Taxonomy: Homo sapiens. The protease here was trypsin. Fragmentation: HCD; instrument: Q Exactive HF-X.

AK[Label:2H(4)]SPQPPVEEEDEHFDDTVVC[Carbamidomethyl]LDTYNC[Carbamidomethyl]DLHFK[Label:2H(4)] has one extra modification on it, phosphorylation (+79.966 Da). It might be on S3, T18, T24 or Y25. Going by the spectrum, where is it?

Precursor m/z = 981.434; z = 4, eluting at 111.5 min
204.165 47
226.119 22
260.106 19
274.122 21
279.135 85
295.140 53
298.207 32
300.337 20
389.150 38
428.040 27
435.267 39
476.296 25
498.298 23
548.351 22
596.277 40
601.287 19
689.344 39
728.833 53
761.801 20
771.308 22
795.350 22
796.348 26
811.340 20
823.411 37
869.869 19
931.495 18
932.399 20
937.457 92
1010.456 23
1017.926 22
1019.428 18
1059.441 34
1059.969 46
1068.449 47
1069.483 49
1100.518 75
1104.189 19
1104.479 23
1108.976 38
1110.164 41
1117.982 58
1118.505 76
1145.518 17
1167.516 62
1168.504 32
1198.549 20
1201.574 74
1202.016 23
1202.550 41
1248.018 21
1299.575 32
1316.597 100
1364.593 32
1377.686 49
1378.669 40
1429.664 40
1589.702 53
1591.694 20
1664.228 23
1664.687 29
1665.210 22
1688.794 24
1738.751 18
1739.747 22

A fit to b5 at 596.277, y17++ at 1059.969 and y27++ at 1664.228 is obtained with S3 and not with T18. Ion evidence (b20++ at 1167.516, y9 at 1201.574 and y10 at 1316.597) fits S3, not T24. Fits S3, not Y25: y8 at 1100.518, y9 at 1201.574 and y10 at 1316.597. Assigned site S3: AK[Label:2H(4)]S[Phospho]PQPPVEEEDEHFDDTVVC[Carbamidomethyl]LDTYNC[Carbamidomethyl]DLHFK[Label:2H(4)].

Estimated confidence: 0.99
What each peak is: 298.207 y2 +FK[Label:2H(4)]; 435.267 y3 +H; 548.351 y4 +L; 823.411 y6 +C[Carbamidomethyl]D; 937.457 y7 +N; 1100.518 y8 +Y; 1201.574 y9 +T; 601.287 y9++; 1316.597 y10 +D; 1429.664 y11 +L; 1589.702 y12 +C[Carbamidomethyl]; 795.350 y12++; 1688.794 y13 +V; 1059.969 y17++; 1664.228 y27++; 204.165 b2 +AK[Label:2H(4)]; 596.277 b5 +S[Phospho]PQ; 1017.926 b17++; 1068.449 b18++ +T; 1117.982 b19++ +V; 1167.516 b20++ +V; 1299.575 y10-NH3; 498.298 b5-H3PO4; 1059.441 b18-H2O++; 1108.976 b19-H2O++; 1118.505 b20-H3PO4++; 1198.549 b21-H3PO4++; 226.119 int(PQ); 260.106 int(VC[Carbamidomethyl]); 274.122 int(C[Carbamidomethyl]L); 389.150 int(C[Carbamidomethyl]LD)